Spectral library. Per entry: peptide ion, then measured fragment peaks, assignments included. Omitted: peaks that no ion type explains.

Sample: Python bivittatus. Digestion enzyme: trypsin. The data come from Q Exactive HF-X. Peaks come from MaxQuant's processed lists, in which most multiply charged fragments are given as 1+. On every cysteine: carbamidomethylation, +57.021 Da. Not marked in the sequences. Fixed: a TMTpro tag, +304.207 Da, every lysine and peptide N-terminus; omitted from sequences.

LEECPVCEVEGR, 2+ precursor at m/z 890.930
112.087(1.2%) Imm-R-NH3
158.092(1.8%) y1-NH3
175.119(4.1%) y1
232.140(10.2%) y2
305.214(4.1%) whole tag
357.159(1.5%) internal CPV
361.182(1.4%) y3
389.149(1.2%) internal VCE
390.303(4.0%) a1
418.298(9.3%) b1
460.251(5.1%) y4
486.202(1.5%) internal ECPV
547.341(4.8%) b2
589.294(1.4%) y5
648.388(1.4%) a3
676.384(5.8%) b3
749.324(2.2%) y6
808.419(2.1%) a4
836.414(10.2%) b4
881.924(1.9%) p-H2O²⁺
928.420(1.1%) y8-NH3
945.446(9.1%) y8
1032.536(6.4%) b6
1105.476(9.9%) y9
1192.566(1.3%) b7
1216.505(1.2%) y10-H2O
1234.519(7.4%) y10
1321.608(2.7%) b8
1345.548(1.4%) y11-H2O
1363.562(10.0%) y11
1420.682(1.2%) b9
1549.709(2.3%) b10
1780.852(100.0%) p
Estimated confidence: firm

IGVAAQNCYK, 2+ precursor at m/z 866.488
305.214(18.0%) whole tag
390.304(14.8%) a1
418.298(30.2%) b1
451.320(24.4%) y1
475.320(15.2%) b2
546.393(8.5%) a3
574.389(21.1%) b3
614.383(9.3%) y2
645.427(21.8%) b4
716.463(13.5%) b5
774.414(11.5%) y3
844.520(9.3%) b6
871.431(2.0%) y4-NH3
888.457(15.0%) y4
958.564(7.3%) b7
999.489(3.8%) y5-NH3
1016.515(10.7%) y5
1087.552(13.1%) y6
1090.600(2.6%) a8
1118.594(5.1%) b8
1158.588(15.2%) y7
1253.660(2.0%) a9
1257.659(2.3%) y8
1281.655(5.5%) b9
1297.658(2.7%) y9-NH3
1314.679(23.1%) y9
1731.967(100.0%) p
Estimated confidence: firm

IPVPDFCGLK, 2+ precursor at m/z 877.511
120.081(10.1%) Imm-F
169.133(4.1%) internal PV-CO
197.129(4.4%) internal PV
213.087(3.4%) internal PD
305.214(36.2%) whole tag
360.156(2.3%) internal PDF
390.304(44.9%) a1
418.299(100.0%) b1
451.320(64.6%) y1
515.351(5.6%) b2
564.405(13.9%) y2
586.425(6.6%) a3
614.419(19.6%) b3
621.426(13.9%) y3
781.454(9.7%) y4
928.526(7.3%) y5
1122.592(2.3%) y7-H2O
1140.604(68.0%) y7
Estimated confidence: firm